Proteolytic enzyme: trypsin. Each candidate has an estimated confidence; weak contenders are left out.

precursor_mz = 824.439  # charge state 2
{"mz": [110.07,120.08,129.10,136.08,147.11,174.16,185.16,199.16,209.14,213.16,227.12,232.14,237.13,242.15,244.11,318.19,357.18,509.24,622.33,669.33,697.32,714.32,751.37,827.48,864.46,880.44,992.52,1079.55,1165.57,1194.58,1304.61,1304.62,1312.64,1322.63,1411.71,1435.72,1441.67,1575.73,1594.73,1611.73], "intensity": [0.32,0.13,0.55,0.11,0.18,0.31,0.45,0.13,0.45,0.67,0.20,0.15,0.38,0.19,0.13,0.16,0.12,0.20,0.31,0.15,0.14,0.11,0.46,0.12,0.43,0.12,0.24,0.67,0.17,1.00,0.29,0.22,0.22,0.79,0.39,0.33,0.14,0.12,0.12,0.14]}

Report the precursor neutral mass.
The expression (m/z − 1.00728) × 2 evaluates to 1646.863 Da.

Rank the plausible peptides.
VLIQDSQLELNYGR 99%

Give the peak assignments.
{"136.08": "immonium Y", "185.16": "a2", "213.16": "b2", "232.14": "y2", "242.15": "internal IQ", "357.18": "internal IQD", "509.24": "y4", "622.33": "y5", "751.37": "y6", "864.46": "y7", "992.52": "y8", "1079.55": "y9", "1194.58": "y10", "1304.62": "y11-18", "1322.63": "y11", "1435.72": "y12"}
Likely interfering peptide: HVVFGEVSEGFDVVK, 2+, precursor 824.43. Ions: b2 237.13, b6 669.33, y8 880.44, y11 1165.57, y12 1312.64, y13 1411.71